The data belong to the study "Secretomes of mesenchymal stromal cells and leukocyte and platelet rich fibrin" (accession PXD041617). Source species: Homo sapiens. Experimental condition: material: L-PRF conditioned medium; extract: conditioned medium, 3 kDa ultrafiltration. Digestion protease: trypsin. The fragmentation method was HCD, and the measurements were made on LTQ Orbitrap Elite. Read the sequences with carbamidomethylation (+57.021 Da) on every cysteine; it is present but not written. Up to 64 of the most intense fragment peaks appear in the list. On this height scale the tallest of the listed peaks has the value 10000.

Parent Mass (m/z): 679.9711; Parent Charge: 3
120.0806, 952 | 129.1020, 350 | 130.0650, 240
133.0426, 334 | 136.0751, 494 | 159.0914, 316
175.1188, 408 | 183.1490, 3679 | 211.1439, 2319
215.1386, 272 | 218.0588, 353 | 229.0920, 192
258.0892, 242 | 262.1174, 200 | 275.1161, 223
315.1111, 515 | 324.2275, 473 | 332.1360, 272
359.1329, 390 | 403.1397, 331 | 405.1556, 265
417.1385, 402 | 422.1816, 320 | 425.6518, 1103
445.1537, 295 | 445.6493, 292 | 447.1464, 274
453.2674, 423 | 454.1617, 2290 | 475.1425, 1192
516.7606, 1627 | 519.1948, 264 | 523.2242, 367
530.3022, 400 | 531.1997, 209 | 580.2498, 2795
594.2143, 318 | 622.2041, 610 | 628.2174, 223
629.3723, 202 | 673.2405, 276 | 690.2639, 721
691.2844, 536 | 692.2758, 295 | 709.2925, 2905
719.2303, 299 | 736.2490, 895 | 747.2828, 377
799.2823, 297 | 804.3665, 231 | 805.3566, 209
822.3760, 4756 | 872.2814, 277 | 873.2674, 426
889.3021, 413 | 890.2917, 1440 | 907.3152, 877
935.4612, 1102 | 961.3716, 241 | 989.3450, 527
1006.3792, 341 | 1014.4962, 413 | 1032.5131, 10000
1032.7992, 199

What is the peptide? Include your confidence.
CGPCFNNGVPILEGTSCR - firm

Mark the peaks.
120.0806 -> Imm-F | 133.0426 -> a1 | 175.1188 -> y1 | 183.1490 -> internal PI-28 | 211.1439 -> internal PI | 218.0588 -> b2 | 229.0920 -> internal NN | 258.0892 -> internal PC | 262.1174 -> y4^2 | 315.1111 -> b3 | 324.2275 -> internal PIL | 405.1556 -> y3-17 | 422.1816 -> y3 | 447.1464 -> a4 | 453.2674 -> internal PILE | 475.1425 -> b4 | 516.7606 -> y9^2 | 523.2242 -> y4 | 580.2498 -> y5 | 594.2143 -> a5 | 622.2041 -> b5 | 690.2639 -> internal PCFNNG | 691.2844 -> y6-18 | 709.2925 -> y6 | 719.2303 -> b6-17 | 736.2490 -> b6 | 804.3665 -> y7-18 | 805.3566 -> y7-17 | 822.3760 -> y7 | 889.3021 -> b8-18 | 890.2917 -> b8-17 | 907.3152 -> b8 | 935.4612 -> y8 | 1006.3792 -> b9 | 1014.4962 -> y9-18 | 1032.5131 -> y9

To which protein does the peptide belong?
Complement component C8 alpha chain (C8A, P07357), residues 499 to 516.